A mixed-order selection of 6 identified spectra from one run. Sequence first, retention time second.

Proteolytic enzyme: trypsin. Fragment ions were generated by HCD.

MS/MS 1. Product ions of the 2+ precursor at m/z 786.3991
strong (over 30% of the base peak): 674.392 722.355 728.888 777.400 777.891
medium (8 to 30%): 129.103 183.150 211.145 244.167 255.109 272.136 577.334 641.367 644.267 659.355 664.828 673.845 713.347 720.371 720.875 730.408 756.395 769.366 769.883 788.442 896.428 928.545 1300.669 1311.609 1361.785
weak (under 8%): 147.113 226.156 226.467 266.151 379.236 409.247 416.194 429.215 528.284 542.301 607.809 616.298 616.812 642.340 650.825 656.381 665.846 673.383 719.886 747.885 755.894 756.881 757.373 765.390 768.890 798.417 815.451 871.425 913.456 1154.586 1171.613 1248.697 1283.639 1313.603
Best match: DRENEIRPFGNPK [almost certain, 99%]
What each peak is: y1-H2O = 129.103; y1 = 147.113; y2-H2O = 226.156; y2 = 244.167; b2-NH3 = 255.109; b2 = 272.136; PFGN internal = 416.194; b10²⁺ = 607.809; b5 = 644.267; y11²⁺ = 650.825; y6 = 659.355; b11²⁺ = 664.828; b12²⁺ = 713.347; y12-H2O²⁺ = 719.886; y12-NH3²⁺ = 720.371; y12-NH3²⁺ 13C = 720.875; y12²⁺ = 728.888; precursor-H2O²⁺ = 777.400; precursor-NH3²⁺ = 777.891; y7-NH3 = 798.417; y7 = 815.451; b7-NH3 = 896.428; b7 = 913.456; y8 = 928.545; y10-NH3 = 1154.586; y10 = 1171.613; y11-NH3 = 1283.639; y11 = 1300.669; b11-NH3 = 1311.609
Retention time: 18.2 min

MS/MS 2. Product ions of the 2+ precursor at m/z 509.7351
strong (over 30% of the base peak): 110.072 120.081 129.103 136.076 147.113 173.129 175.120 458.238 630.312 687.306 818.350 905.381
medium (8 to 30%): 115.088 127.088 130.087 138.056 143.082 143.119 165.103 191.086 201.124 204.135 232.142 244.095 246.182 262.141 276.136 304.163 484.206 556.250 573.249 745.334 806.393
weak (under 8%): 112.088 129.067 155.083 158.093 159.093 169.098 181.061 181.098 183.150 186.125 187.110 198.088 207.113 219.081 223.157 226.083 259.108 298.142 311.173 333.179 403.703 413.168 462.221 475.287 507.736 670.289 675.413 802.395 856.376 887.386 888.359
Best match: ISMNDGPER [almost certain, 99%]
What each peak is: immonium R-NH3 = 112.088; y1-NH3 = 158.093; a2 = 173.129; y1 = 175.120; b2 = 201.124; y2 = 304.163; y4 = 458.238; y6 = 687.306; y7 = 818.350; y8-NH3 = 888.359; y8 = 905.381
Retention time: 17.0 min

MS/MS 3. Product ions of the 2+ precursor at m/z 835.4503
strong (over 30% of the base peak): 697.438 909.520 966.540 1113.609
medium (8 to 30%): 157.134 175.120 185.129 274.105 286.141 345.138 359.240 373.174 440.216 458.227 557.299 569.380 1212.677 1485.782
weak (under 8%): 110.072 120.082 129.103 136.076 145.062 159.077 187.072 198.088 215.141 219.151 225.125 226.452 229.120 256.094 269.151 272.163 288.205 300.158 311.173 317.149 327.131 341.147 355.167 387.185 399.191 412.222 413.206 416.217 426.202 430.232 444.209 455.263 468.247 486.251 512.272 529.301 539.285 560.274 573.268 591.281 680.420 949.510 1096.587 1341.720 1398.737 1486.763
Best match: LASGEVFGPDQPIALR [almost certain, 99%]
What each peak is: immonium F = 120.082; SG internal = 145.062; a2 = 157.134; AS internal = 159.077; y1 = 175.120; b2 = 185.129; GE internal = 187.072; EV internal = 229.120; SGE-H2O internal = 256.094; b3 = 272.163; SGE internal = 274.105; GEV internal = 286.141; y2 = 288.205; b4-H2O = 311.173; PDQ internal = 341.147; y3 = 359.240; SGEV internal = 373.174; a5 = 430.232; b5-H2O = 440.216; y8²⁺ = 455.263; b5 = 458.227; a6 = 529.301; b6-H2O = 539.285; b6 = 557.299; y5 = 569.380; y6 = 697.438; y8 = 909.520; y9-NH3 = 949.510; y9 = 966.540; y10-NH3 = 1096.587; y10 = 1113.609; y11 = 1212.677; y12 = 1341.720; y13 = 1398.737; y14 = 1485.782
Retention time: 54.0 min

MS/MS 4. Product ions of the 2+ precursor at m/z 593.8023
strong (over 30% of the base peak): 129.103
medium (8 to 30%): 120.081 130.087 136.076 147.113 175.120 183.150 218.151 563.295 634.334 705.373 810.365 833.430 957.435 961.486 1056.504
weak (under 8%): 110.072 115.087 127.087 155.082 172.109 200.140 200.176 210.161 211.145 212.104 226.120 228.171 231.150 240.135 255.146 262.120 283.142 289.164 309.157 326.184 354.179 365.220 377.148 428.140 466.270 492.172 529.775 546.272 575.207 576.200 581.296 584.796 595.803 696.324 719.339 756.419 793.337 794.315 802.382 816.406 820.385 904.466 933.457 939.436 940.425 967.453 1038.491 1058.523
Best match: AGPGAQAAPSGFR [almost certain, 99%]
What each peak is: immonium F = 120.081; y1 = 175.120; GPG internal = 212.104; b3 = 226.120; AAP internal = 240.135; a4 = 255.146; b4 = 283.142; y6-NH3²⁺ = 309.157; a5 = 326.184; b5 = 354.179; y11²⁺ = 529.775; y5-NH3 = 546.272; y5 = 563.295; precursor-H2O²⁺ = 584.796; y6 = 634.334; y7 = 705.373; y8-NH3 = 816.406; y8 = 833.430; y9 = 904.466; y10 = 961.486
Likely also present: KVFNDDTFAK [z=2] - y1 = 147.113; y2 = 218.151; b2 = 228.171; y3 = 365.220; y4 = 466.270; y5 = 581.296; y6 = 696.324; b6 = 719.339; y7 = 810.365; b7 = 820.385; y8 = 957.435; b8 = 967.453; b9 = 1038.491; y9 = 1056.504
Retention time: 20.6 min

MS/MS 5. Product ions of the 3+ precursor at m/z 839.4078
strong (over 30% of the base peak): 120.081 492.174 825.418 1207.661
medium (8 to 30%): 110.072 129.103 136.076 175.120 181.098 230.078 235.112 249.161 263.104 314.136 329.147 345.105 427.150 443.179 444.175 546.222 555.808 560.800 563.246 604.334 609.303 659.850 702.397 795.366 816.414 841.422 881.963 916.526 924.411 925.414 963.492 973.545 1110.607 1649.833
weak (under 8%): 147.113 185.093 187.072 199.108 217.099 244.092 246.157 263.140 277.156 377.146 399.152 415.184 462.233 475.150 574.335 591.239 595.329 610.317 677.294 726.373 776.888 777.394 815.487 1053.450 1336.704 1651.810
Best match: FDNDVYLPTDEPHGTIQATLNR [almost certain, 99%]
What each peak is: immonium H = 110.072; immonium F = 120.081; immonium Y = 136.076; y1 = 175.120; PT-H2O internal = 181.098; PT internal = 199.108; DN internal = 230.078; a2 = 235.112; YL-CO internal = 249.161; b2 = 263.104; VY internal = 263.140; YL internal = 277.156; PTD internal = 314.136; NDV internal = 329.147; DND internal = 345.105; b3 = 377.146; PTDE internal = 443.179; DNDV internal = 444.175; b4-NH3 = 475.150; b4 = 492.174; y10²⁺ = 555.808; a5 = 563.246; y5 = 574.335; b5 = 591.239; y11-H2O²⁺ = 595.329; y11²⁺ = 604.334; y12-H2O²⁺ = 659.850; PTDEPH internal = 677.294; y6 = 702.397; y13²⁺ = 726.373; y14²⁺ = 776.888; y14²⁺ 13C = 777.394; y7 = 815.487; y15-H2O²⁺ = 816.414; y15²⁺ = 825.418; y16²⁺ = 881.963; y8 = 916.526; y17²⁺ = 963.492; y9 = 973.545; y10 = 1110.607; y11 = 1207.661; y12 = 1336.704; y15 = 1649.833
Retention time: 50.3 min

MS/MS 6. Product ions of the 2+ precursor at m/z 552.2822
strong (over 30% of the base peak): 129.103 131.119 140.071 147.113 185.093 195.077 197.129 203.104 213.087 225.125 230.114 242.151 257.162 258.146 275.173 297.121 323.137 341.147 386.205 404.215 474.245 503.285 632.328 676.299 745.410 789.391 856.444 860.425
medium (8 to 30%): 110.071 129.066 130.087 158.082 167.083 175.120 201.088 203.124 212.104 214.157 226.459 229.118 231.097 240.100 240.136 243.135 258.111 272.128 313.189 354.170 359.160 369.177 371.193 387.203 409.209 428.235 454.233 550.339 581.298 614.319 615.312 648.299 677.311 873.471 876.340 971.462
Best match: ETQLEVEQK [almost certain, 99%]
What each peak is: y1-H2O = 129.103; y1-NH3 = 130.087; y1 = 147.113; a2 = 203.104; TQ-H2O internal = 212.104; b2-H2O = 213.087; QL-CO internal = 214.157; LE-H2O internal = 225.125; EV internal = 229.118; TQ internal = 230.114; b2 = 231.097; EQ-H2O internal = 240.100; QL internal = 242.151; LE internal = 243.135; y2-H2O = 257.162; EQ internal = 258.111; y2-NH3 = 258.146; y2 = 275.173; b3-H2O = 341.147; b3 = 359.160; QLE internal = 371.193; y3-H2O = 386.205; y3 = 404.215; y7-H2O²⁺ = 428.235; b4-H2O = 454.233; y4 = 503.285; y5-H2O = 614.319; y5 = 632.328; y6 = 745.410; y7-NH3 = 856.444; y7 = 873.471
Retention time: 16.7 min